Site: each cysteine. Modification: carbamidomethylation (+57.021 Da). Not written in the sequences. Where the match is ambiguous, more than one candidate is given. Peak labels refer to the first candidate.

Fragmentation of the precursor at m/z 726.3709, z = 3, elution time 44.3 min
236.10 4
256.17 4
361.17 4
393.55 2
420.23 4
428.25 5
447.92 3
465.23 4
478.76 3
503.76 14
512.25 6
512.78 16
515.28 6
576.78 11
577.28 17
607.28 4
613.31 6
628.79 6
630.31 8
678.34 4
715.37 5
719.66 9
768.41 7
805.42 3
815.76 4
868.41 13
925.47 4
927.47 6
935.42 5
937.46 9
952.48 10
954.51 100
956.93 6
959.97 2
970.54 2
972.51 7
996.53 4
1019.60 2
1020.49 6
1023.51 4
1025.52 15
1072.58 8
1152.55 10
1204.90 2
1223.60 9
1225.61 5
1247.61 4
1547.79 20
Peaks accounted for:
m/z 630.31: y6
m/z 954.51: y9
m/z 1025.52: y10
m/z 1225.61: y12
m/z 613.31: y12^2
m/z 428.25: b4
m/z 805.42: b7
m/z 952.48: b8
m/z 1023.51: b9
m/z 512.25: b9^2
m/z 1152.55: b10
m/z 576.78: b10^2
m/z 1223.60: b11
m/z 1547.79: b14
m/z 937.46: y9-NH3
m/z 678.34: y13-NH3^2
m/z 503.76: b9-NH3^2
Candidate: KADLETFFAEAPNLNPNASK
P(correct): 90%
Runners-up: nothing close
Formula: C97H149N25O32; Precursor error: +5.0 ppm; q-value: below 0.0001; Source protein: DUF2200 domain-containing protein (SAMN05444388_110156, A0A1M5SVJ3); Residues: 53-72; Species: Flavobacterium johnsoniae; Order not fixed by the main ion series: K1-L4, E5-F7, P12-L14, N15-K20

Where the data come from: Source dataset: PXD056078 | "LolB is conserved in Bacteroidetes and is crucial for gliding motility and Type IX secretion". The sample comes from Flavobacterium johnsoniae. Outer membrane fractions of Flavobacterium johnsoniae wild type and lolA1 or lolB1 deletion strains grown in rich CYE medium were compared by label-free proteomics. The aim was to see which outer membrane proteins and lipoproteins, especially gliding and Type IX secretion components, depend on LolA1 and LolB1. Digestion of the proteins employed trypsin. Acquisition was done on timsTOF Pro.